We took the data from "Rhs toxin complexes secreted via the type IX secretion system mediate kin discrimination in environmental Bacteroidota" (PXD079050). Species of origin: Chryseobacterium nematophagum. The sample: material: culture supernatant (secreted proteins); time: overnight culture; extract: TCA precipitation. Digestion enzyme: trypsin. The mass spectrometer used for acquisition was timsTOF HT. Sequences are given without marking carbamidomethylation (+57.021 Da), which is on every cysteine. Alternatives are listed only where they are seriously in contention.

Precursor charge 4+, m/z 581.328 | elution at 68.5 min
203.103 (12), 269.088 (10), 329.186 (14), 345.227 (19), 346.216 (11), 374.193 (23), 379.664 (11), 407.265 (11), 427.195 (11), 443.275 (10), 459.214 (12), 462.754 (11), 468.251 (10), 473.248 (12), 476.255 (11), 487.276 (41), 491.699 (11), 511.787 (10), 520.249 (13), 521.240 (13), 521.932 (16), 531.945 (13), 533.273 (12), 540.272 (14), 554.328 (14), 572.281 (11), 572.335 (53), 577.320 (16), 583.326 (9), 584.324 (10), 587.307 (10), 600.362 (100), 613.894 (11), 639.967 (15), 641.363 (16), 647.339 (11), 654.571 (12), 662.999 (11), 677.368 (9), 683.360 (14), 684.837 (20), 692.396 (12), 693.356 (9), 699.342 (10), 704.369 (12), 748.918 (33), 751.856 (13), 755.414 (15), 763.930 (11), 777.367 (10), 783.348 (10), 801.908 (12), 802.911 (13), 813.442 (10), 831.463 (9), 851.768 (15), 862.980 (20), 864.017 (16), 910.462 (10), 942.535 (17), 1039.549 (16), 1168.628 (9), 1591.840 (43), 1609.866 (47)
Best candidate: HHVLLINNTLKNEIEFIFK
Conf.: almost certain
Modified residues: none
Molecular formula: C109H172N28O28
Monoisotopic mass: 2321.2896 Da
Matched intensity: 33%
Measured neutral mass: 2321.283 Da
Residues whose order the peaks leave open: H1-V3, N7-L10, N12-E13, I14-E15, I17-K19
What each peak is: 407.265 [y3] | 554.328 [y4] | 1039.549 [y8] | 584.324 [y9 2+] | 1609.866 [y13] | 374.193 [b3] | 487.276 [b4] | 600.362 [b5] | 763.930 [b13 2+] | 1591.840 [y13-H2O] | 462.754 [b8-NH3 2+] | 755.414 [b13-NH3 2+]